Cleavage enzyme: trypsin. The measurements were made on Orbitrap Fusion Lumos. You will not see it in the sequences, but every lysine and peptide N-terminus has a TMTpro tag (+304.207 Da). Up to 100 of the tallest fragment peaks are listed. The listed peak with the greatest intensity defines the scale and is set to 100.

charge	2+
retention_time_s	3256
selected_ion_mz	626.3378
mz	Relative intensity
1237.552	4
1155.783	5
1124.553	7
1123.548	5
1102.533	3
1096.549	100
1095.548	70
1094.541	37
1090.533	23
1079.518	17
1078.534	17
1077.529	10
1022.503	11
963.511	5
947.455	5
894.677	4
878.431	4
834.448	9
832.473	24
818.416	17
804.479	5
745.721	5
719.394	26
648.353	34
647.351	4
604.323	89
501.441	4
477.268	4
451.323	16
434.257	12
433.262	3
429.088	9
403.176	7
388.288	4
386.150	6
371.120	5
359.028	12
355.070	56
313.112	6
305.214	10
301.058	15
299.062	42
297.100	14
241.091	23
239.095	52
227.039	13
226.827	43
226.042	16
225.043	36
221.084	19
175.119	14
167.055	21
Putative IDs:
#1 EVDAIMNR | 0.98
Chemical formula: C46[13C]7H91N13[15N]2O17S | Calculated monoisotopic mass: 1250.6614 Da | Precursor error: -0.3 ppm | Bonds covered: 6 of 7 | Neutral mass: 1250.661 Da | Stretches of unproven order: V2-D3
Fragment assignments: 604.323 [y5]; 648.353 [b3]; 719.394 [b4]; 832.473 [b5]; 818.416 [y7]; 175.119 [y1]; 434.257 [b1]; 305.214 [cleaved tag]; 403.176 [y3-NH3]; 963.511 [b6]; 804.479 [a5]